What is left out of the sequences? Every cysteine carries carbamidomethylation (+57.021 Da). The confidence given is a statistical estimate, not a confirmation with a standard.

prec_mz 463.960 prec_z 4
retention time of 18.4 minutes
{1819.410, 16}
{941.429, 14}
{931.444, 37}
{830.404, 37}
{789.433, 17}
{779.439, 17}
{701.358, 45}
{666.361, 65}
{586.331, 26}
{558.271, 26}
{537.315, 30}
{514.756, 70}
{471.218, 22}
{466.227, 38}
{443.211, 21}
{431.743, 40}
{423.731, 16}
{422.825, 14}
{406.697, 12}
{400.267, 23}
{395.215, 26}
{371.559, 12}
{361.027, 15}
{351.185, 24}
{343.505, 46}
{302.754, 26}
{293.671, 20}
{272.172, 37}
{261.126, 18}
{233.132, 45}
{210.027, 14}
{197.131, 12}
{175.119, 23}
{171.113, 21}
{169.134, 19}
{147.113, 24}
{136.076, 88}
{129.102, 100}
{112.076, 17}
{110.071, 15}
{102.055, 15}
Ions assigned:
imm(E)	102.055
imm(Y)	136.076
y1	175.119
y2	272.172
y5++	293.671
y9+++	343.505
y6++	351.185
y3	400.267
y7-H2O++	406.697
y8++	466.227
y9++	514.756
y10++	558.271
y5	586.331
y6	701.358
y7	830.404
y8	931.444
Possible peptides:
1) YKDDTDSPTEDGEKPR (0.98)
Modified residues: none
Molecular formula: C76H117N21O33
Matched intensity: 47%
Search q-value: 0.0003
Organism: Rattus norvegicus
Residues whose order the peaks leave open: Y1-D6, G12-E13

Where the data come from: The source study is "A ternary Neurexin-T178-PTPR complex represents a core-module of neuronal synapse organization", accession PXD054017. The study covers Mus musculus and Rattus norvegicus. For digestion, trypsin was used.